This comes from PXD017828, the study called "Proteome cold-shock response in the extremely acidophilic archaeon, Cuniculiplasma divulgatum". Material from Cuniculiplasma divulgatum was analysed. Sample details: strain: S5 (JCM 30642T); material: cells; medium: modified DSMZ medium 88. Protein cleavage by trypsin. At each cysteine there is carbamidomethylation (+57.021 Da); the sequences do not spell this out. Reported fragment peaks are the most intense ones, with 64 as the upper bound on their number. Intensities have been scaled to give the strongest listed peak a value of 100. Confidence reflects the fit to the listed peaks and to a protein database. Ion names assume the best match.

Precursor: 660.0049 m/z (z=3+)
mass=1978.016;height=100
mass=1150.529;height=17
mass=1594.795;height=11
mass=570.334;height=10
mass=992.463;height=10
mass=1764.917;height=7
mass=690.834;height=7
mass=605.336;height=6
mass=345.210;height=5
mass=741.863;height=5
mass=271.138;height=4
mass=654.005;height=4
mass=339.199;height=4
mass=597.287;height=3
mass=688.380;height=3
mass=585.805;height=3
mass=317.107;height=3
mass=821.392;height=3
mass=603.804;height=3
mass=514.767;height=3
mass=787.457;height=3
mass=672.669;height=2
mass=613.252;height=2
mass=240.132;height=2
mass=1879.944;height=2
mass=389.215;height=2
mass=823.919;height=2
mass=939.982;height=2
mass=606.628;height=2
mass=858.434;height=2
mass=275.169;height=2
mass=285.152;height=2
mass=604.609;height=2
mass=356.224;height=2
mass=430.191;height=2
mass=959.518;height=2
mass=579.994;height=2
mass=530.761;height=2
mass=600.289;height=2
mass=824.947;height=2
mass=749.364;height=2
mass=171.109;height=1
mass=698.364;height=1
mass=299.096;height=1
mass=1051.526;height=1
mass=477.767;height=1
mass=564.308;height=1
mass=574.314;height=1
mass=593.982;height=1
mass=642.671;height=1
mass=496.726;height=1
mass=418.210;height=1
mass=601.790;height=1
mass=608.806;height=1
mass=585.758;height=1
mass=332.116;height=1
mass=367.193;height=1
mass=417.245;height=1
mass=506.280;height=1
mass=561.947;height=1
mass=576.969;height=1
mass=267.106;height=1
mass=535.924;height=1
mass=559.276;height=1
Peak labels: y3 275.169 | y5 417.245 | y10 992.463 | y10++ 496.726 | y13++ 690.834 | y15 1594.795 | y17 1764.917 | y18++ 939.982 | b3 271.138 | b4-NH3 367.193 | precursor-H2O+++ 654.005 | precursor 1978.016
Best candidate: VNGIITPYKPMSMEAAAGK (0.90)
PTMs: none
Precursor error: -6.8 ppm
Explained intensity: 53%
Backbone bonds with an ion: 8 of 18
Protein match: S-adenosylmethionine synthetase (CPM_0006, A0A1N5RYP3)
Residues: 287-305
Measured neutral mass: 1976.993 Da